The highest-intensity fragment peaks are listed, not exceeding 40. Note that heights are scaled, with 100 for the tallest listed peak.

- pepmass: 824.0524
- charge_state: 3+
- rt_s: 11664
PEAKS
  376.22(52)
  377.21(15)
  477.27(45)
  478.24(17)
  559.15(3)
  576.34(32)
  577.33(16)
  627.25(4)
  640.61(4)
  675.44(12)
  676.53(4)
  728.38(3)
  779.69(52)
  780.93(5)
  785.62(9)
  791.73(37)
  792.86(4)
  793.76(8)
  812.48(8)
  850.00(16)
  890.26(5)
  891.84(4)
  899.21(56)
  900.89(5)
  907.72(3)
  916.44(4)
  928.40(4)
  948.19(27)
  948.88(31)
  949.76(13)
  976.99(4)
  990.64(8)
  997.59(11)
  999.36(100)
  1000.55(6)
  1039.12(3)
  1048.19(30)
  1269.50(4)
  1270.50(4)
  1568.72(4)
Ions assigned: y1 +K[TMT6plex] 376.22, y2 +T 477.27, y3 +V 576.34, y4 +V 675.44, y14++ 916.44, b17++ 997.59, b18++ +T 1048.19, b11-H3PO4 1269.50, b16-H3PO4++ 899.21, b17-H3PO4++ 948.88, b18-H3PO4++ 999.36, b18-H2O++ 1039.12, p-H3PO4+++ 791.73, y1 isotope 377.21, y2 isotope 478.24, y4 isotope 676.53
Peptide matches:
  [Acetyl]-S[Phospho]GEDEQQEQTIAEDLVVTK[TMT6plex] (prob. 0.70)
  [Acetyl]-SGEDEQQEQT[Phospho]IAEDLVVTK[TMT6plex] (prob. 0.20)
From protein: Proliferation-associated protein 2G4 (Pa2g4, P50580) | Protein positions: 2-20 | Neutral mass: 2469.135 Da

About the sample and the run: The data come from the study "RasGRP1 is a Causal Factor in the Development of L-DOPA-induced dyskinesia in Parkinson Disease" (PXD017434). Sample species: Mus musculus. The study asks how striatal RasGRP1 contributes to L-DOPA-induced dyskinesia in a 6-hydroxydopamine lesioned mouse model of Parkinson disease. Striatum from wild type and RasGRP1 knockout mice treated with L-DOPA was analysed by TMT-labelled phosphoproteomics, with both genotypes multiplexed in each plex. Conditions of this sample: material: striatum; treatment: L-DOPA; extract: phosphopeptide enrichment (Fe-NTA). Enzymatic digestion was performed using trypsin. MS2 spectra: CID, acquired on Orbitrap Fusion. Fragments were measured at unit resolution, so match them within 0.5 m/z.